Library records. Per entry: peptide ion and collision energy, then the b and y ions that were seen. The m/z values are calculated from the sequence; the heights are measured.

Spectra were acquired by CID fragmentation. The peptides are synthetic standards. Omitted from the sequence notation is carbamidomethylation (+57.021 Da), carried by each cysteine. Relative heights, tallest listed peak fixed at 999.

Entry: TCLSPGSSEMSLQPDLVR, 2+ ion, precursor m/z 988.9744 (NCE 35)
```
(375.170) 30 = b3
(387.271) 100 = y3
(462.202) 120 = b4
(502.298) 20 = y4
(599.351) 999 = y5
(616.276) 30 = b6
(637.824) 30 = y11++
(703.308) 30 = b7
(709.851) 40 = y13++
(727.410) 430 = y6
(758.377) 599 = y14++
(790.340) 20 = b8
(801.893) 160 = y15++
(840.494) 120 = y7
(858.435) 90 = y16++
(919.383) 50 = b9
(927.526) 240 = y8
(938.451) 10 = y17++
(1050.423) 70 = b10
(1058.566) 150 = y9
(1137.455) 40 = b11
(1187.609) 80 = y10
(1250.539) 170 = b12
(1274.641) 130 = y11
(1361.673) 160 = y12
(1378.598) 490 = b13
(1418.694) 50 = y13
(1515.747) 819 = y14
(1590.677) 20 = b15
(1602.779) 180 = y15
(1703.761) 20 = b16
(1715.863) 50 = y16
(1802.830) 40 = b17
```

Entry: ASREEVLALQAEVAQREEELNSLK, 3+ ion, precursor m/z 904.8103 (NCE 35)
```
(315.178) 40 = b3
(347.229) 70 = y3
(416.724) 20 = y7++
(428.730) 20 = b8++
(444.220) 70 = b4
(461.272) 70 = y4
(485.272) 30 = b9++
(549.301) 20 = b10++
(573.263) 70 = b5
(574.356) 190 = y5
(584.820) 80 = b11++
(623.325) 10 = y10++
(649.341) 40 = b12++
(658.844) 20 = y11++
(672.331) 80 = b6
(698.875) 40 = b13++
(703.398) 120 = y6
(708.378) 160 = y12++
(734.394) 30 = b14++
(772.899) 20 = y13++
(785.415) 110 = b7
(798.423) 20 = b15++
(808.418) 30 = y14++
(832.441) 50 = y7
(856.452) 250 = b8
(872.447) 110 = y15++
(876.474) 80 = b16++
(928.989) 60 = y16++
(940.995) 220 = b17++
(961.484) 50 = y8
(964.508) 70 = y17++
(969.536) 160 = b9
(1005.516) 450 = b18++
(1021.050) 100 = y18++
(1070.584) 999 = y19++
(1097.595) 100 = b10
(1117.585) 70 = y9
(1126.579) 410 = b20++
(1135.105) 60 = y20++
(1168.632) 40 = b11
(1183.601) 390 = b21++
(1199.627) 150 = y21++
(1227.117) 380 = b22++
(1245.643) 30 = y10
(1283.659) 450 = b23++
(1297.675) 140 = b12
(1316.680) 60 = y11
(1396.743) 40 = b13
(1415.749) 30 = y12
(1467.780) 20 = b14
```

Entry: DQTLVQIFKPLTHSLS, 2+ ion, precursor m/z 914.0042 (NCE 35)
```
(345.140) 90 = b3
(441.756) 100 = y8++
(443.225) 140 = y4
(458.225) 170 = b4
(537.303) 50 = b9++
(544.273) 120 = y5
(557.293) 270 = b5
(571.832) 30 = y10++
(585.830) 10 = b10++
(635.861) 30 = y11++
(657.357) 40 = y6
(685.352) 240 = b6
(741.938) 70 = y13++
(754.409) 959 = y7
(761.425) 350 = b13++
(792.461) 220 = y14++
(798.436) 450 = b7
(804.941) 999 = b14++
(856.491) 330 = y15++
(861.483) 789 = b15++
(882.504) 639 = y8
(945.504) 340 = b8
(1029.573) 929 = y9
(1073.599) 60 = b9
(1142.657) 470 = y10
(1170.652) 20 = b10
(1270.715) 519 = y11
(1283.736) 110 = b11
(1369.784) 290 = y12
(1384.783) 160 = b12
(1482.868) 40 = y13
(1521.842) 30 = b13
(1583.916) 20 = y14
```

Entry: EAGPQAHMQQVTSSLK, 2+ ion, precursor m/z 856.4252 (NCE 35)
```
(434.261) 133 = y4
(535.309) 200 = y5
(554.257) 67 = b6
(615.319) 67 = y11++
(634.377) 133 = y6
(639.798) 133 = b12++
(691.316) 200 = b7
(726.830) 67 = b14++
(727.875) 266 = y13++
(756.385) 999 = y14++
(762.436) 133 = y7
(783.372) 266 = b15++
(791.904) 599 = y15++
(822.356) 133 = b8
(890.494) 200 = y8
(950.415) 67 = b9
(1021.535) 400 = y9
(1078.474) 67 = b10
(1158.594) 533 = y10
(1177.542) 133 = b11
(1229.631) 200 = y11
(1365.622) 67 = b13
```

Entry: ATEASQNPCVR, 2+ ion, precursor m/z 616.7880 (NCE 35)
```
(175.119) 20 = y1
(274.187) 20 = y2
(302.135) 50 = b3
(373.172) 90 = b4
(434.218) 30 = y3
(460.204) 90 = b5
(466.224) 40 = y8++
(531.271) 999 = y4
(581.269) 40 = y10++
(588.262) 130 = b6
(645.314) 460 = y5
(702.305) 280 = b7
(773.372) 320 = y6
(799.358) 10 = b8
(860.404) 380 = y7
(931.441) 220 = y8
(1058.457) 130 = b10
(1060.484) 40 = y9
```

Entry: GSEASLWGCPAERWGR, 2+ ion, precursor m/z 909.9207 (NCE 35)
```
(345.140) 20 = b4
(418.220) 230 = y3
(432.173) 10 = b5
(516.246) 30 = y8++
(545.257) 80 = b6
(574.321) 230 = y4
(637.796) 160 = y10++
(694.338) 100 = y11++
(701.314) 30 = b13++
(703.363) 40 = y5
(731.336) 60 = b7
(737.854) 90 = y12++
(773.373) 999 = y13++
(774.401) 210 = y6
(788.357) 50 = b8
(794.354) 20 = b14++
(822.865) 30 = b15++
(837.894) 100 = y14++
(871.453) 190 = y7
(881.410) 90 = y15++
(948.388) 50 = b9
(1031.484) 50 = y8
(1088.505) 170 = y9
(1116.478) 10 = b11
(1245.521) 50 = b12
(1274.585) 90 = y10
(1401.622) 130 = b13
(1587.701) 40 = b14
(1644.722) 180 = b15
```

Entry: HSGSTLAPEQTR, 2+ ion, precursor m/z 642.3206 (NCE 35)
```
(225.098) 281 = b2
(276.167) 21 = y2
(282.120) 21 = b3
(351.182) 62 = y6++
(369.152) 62 = b4
(404.225) 114 = y3
(470.199) 62 = b5
(533.268) 21 = y4
(555.265) 52 = b11++
(573.791) 21 = y11++
(583.283) 291 = b6
(630.321) 947 = y5
(654.321) 343 = b7
(701.358) 677 = y6
(814.442) 291 = y7
(880.416) 73 = b9
(915.489) 219 = y8
(1002.521) 177 = y9
(1008.474) 21 = b10
(1059.543) 999 = y10
(1109.522) 31 = b11
(1146.575) 437 = y11
```

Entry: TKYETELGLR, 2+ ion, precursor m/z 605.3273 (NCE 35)
```
(175.119) 10 = y1
(230.150) 150 = b2
(345.224) 60 = y3
(393.213) 110 = b3
(458.309) 90 = y4
(490.756) 20 = y8++
(518.271) 10 = b9++
(522.256) 70 = b4
(554.803) 110 = y9++
(587.351) 230 = y5
(623.304) 20 = b5
(688.399) 190 = y6
(752.346) 40 = b6
(817.441) 300 = y7
(865.430) 40 = b7
(922.452) 10 = b8
(980.505) 999 = y8
(1035.536) 40 = b9
```

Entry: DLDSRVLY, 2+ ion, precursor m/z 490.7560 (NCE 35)
```
(182.081) 549 = y1
(229.118) 160 = b2
(295.165) 190 = y2
(344.145) 110 = b3
(376.701) 60 = y6++
(394.234) 30 = y3
(400.219) 230 = b7++
(431.177) 40 = b4
(433.243) 70 = y7++
(550.335) 40 = y4
(587.278) 60 = b5
(637.367) 130 = y5
(686.347) 250 = b6
(752.394) 519 = y6
(799.431) 999 = b7
```